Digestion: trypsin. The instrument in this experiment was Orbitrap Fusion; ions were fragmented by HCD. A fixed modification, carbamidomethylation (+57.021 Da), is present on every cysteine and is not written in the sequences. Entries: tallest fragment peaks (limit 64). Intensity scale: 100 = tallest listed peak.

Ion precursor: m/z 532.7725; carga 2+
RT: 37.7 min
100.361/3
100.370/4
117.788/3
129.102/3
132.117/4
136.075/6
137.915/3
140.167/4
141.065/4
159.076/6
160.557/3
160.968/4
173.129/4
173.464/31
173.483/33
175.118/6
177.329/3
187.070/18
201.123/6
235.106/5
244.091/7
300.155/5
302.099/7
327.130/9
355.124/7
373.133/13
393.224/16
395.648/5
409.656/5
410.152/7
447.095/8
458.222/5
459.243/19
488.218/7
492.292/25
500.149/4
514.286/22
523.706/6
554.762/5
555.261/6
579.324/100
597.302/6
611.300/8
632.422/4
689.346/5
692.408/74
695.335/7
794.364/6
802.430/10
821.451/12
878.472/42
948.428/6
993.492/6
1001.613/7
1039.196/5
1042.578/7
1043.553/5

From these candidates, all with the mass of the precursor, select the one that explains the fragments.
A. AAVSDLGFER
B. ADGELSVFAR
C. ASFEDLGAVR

B fits best.

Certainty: 0.99
Labelled peaks:
m/z 159.076: a2
m/z 173.129: internal LS-CO
m/z 175.118: y1
m/z 187.070: b2
m/z 201.123: internal LS
m/z 244.091: b3
m/z 300.155: internal GEL
m/z 302.099: internal DGE
m/z 355.124: b4-H2O
m/z 373.133: b4
m/z 393.224: y3
m/z 492.292: y4
m/z 579.324: y5
m/z 692.408: y6
m/z 821.451: y7
m/z 878.472: y8
m/z 993.492: y9